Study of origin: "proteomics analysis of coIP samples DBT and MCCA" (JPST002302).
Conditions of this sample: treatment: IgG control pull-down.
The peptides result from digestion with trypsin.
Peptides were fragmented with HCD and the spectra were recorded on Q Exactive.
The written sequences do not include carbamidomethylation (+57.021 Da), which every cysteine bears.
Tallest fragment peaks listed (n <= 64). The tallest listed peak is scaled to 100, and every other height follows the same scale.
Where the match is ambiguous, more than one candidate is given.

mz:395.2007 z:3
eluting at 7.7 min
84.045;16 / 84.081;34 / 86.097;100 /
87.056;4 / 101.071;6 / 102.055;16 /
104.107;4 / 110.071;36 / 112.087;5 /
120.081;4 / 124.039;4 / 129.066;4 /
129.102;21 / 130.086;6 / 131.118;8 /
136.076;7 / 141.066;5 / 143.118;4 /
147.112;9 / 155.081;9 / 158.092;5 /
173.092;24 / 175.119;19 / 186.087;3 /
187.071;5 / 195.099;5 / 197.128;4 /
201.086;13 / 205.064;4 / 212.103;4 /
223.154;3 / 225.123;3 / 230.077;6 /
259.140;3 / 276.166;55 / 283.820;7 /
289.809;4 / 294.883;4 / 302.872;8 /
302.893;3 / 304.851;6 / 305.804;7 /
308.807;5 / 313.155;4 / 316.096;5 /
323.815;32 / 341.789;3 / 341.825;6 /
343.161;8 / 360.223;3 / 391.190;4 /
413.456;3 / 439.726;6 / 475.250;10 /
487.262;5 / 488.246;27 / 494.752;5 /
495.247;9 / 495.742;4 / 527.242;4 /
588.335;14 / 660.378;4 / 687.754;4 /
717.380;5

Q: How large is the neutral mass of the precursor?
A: A neutral mass of 1182.580 Da follows from (m/z − 1.00728) × 3.

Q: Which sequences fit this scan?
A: IQGM[+15.9949]LHPN[+0.9840]TR
Confidence: 99%
Alternative assignments: nothing close

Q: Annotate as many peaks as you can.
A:
175.12  y1
276.17  y2
391.19  y3
488.25  y4
313.16  y5²⁺
158.09  y1-NH3
259.14  y2-NH3
527.24  y9-NH3²⁺
225.12  b2-NH3
84.05  Q-NH3 immonium
86.10  L/I immonium
101.07  Q immonium
110.07  H immonium
112.09  R-NH3 immonium

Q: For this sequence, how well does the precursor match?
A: The error is -1.1 ppm, given a calculated m/z of 395.2011.

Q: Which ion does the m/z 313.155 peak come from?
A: The peak at m/z 313.155 is assigned to y5²⁺, which represents the last 5 residues (HPNTR), charge 2+.

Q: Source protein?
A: Laminin subunit beta-2 (Lamb2, Q61292), residues 667 to 676.